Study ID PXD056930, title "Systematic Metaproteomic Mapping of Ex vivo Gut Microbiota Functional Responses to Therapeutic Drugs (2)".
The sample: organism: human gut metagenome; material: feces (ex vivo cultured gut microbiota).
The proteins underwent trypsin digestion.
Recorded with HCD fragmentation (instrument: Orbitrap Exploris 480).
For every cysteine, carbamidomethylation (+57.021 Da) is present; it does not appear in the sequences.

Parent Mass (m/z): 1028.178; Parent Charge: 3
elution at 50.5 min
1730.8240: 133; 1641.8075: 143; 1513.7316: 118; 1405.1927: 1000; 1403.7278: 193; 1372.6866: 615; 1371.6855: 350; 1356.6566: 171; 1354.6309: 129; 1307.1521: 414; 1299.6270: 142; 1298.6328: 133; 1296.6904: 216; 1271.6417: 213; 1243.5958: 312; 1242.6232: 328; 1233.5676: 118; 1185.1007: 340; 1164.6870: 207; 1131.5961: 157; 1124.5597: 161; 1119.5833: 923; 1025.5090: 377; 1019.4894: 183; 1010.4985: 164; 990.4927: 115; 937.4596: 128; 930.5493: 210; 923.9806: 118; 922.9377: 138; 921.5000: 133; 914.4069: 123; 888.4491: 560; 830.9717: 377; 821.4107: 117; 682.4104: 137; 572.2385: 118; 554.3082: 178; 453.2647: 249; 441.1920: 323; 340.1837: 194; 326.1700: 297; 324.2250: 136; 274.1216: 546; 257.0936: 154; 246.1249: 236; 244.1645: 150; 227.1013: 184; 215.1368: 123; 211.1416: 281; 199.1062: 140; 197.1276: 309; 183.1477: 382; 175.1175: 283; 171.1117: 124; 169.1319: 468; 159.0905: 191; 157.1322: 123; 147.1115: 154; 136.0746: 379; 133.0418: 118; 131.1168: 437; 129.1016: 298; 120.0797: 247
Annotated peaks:
| m/z | ion |
|---|---|
| 175.1175 | y1 +R |
| 1164.6870 | y11 |
| 830.9717 | y16++ |
| 1119.5833 | y21++ |
| 1185.1007 | y22++ +M |
| 1242.6232 | y23++ +D |
| 1307.1521 | y24++ +E |
| 1356.6566 | y25++ +V |
| 1405.1927 | y26++ +P |
| 274.1216 | b2 +IC |
| 1298.6328 | y24-NH3++ |
| 246.1249 | a2 |
| 326.1700 | PVE internal |
| 441.1920 | PVED internal |
| 572.2385 | PVEDM internal |
| 133.0418 | Imm-C(cam) |
| 136.0746 | Imm-Y |
Likeliest peptide: ICPVEDMPYMADGRPADIVLNPLGVPSR, probability 90%
Intensity explained: 38%
Bond coverage: 9 of 27
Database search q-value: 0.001